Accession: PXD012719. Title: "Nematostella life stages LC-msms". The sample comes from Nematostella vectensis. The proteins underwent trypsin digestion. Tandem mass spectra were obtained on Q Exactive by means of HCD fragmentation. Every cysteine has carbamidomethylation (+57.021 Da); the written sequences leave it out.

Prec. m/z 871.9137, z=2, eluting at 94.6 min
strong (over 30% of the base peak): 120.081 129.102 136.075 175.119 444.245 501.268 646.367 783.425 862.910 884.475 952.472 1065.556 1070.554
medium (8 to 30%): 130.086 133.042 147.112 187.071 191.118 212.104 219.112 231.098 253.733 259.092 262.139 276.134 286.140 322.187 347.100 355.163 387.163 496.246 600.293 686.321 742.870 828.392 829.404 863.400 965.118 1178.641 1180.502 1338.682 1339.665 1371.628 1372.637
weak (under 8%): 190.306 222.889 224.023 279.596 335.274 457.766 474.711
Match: EELGDEWTHPNLFR [0.99]
Intensity explained: 37%
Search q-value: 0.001
From protein: Deoxyribose-phosphate aldolase (NEMVEDRAFT_v1g235129, A7S9A2)
Taxon: Nematostella vectensis
Peak identities:
| m/z | ion |
|---|---|
| 120.08 | imm F |
| 175.12 | y1 |
| 231.10 | a2 |
| 259.09 | b2 |
| 286.14 | internal-LGD |
| 322.19 | y2 |
| 646.37 | y5 |
| 686.32 | y11++ |
| 742.87 | y12++ |
| 783.43 | y6 |
| 862.91 | p-H2O++ |
| 863.40 | p-NH3++ |
| 884.48 | y7 |
| 1070.55 | y8 |